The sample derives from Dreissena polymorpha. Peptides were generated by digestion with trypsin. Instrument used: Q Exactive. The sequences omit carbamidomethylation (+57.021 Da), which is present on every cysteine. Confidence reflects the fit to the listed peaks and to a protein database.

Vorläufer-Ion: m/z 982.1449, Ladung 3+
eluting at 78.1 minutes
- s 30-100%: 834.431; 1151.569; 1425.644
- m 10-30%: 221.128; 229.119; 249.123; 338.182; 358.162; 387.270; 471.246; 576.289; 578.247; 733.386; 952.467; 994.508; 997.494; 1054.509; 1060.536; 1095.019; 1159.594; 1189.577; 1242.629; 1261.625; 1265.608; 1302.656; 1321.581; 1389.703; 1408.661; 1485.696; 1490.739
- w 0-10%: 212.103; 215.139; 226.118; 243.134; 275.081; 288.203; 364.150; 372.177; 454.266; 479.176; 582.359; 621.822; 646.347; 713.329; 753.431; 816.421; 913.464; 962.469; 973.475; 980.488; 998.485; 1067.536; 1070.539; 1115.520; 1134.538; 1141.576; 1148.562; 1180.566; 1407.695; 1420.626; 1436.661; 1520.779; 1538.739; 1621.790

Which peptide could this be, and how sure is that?
#1 VEELVADPMGPGGAMTSLEFCGGTHLLR, 99%

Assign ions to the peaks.
y2 = 288.20 | y7 = 753.43 | y8 = 913.46 | y9 = 1060.54 | y10 = 1189.58 | y11 = 1302.66 | y12 = 1389.70 | y13 = 1490.74 | y14 = 1621.79 | y18++ = 952.47 | y21++ = 1095.02 | b2 = 229.12 | b3 = 358.16 | b4 = 471.25 | b15-H2O = 1436.66 | internal GPG = 212.10 | internal CGG = 275.08 | internal EEL = 372.18

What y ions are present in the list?
y2, y7, y8, y9, y10, y11, y12, y13, y14, y18 and y21.